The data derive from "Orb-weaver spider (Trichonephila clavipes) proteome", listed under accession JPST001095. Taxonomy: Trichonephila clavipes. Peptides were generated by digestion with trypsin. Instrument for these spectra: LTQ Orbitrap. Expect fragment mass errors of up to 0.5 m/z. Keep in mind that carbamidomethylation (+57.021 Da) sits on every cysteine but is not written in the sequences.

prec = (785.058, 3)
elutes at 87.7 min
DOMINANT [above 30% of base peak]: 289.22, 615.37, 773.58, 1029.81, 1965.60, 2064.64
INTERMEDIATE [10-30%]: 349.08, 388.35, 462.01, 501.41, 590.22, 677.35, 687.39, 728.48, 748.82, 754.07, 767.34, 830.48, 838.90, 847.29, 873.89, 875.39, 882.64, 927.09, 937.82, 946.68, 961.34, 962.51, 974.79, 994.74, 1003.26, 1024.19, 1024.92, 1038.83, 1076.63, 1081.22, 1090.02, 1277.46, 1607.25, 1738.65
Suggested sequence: NYALQSGLNSSAANSM[Oxidation]LNLVNR (near certain, 99%)
Modified residues: oxidation on M16
Chemical formula: C97H161N31O35S
Calculated monoisotopic mass: 2352.1492 Da
Matched intensity: 74%
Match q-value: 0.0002
Neutral mass: 2352.152 Da
Order not fixed by the main ion series: N1-Y2, G7-L8, S10-A13
Ion assignments: y2 = 289.22, b3 = 349.08, y3 = 388.35, b4 = 462.01, y4 = 501.41, b5 = 590.22, y5 = 615.37, b6 = 677.35, b14-H2O^2+ = 687.39, y6 = 728.48, y14^2+ = 754.07, y16^2+ = 838.90, b8 = 847.29, y17-NH3^2+ or y17-H2O^2+ = 873.89, y7 = 875.39, y17^2+ = 882.64, b18^2+ = 927.09, y18^2+ = 946.68, b9 = 961.34, y8 = 962.51, y19^2+ = 1003.26, b20-H2O^2+ = 1024.19, y20^2+ = 1038.83, y9 = 1076.63, b21-H2O^2+ = 1081.22, b21^2+ = 1090.02, b13 = 1277.46, b17 = 1738.65, b19 = 1965.60, b20 = 2064.64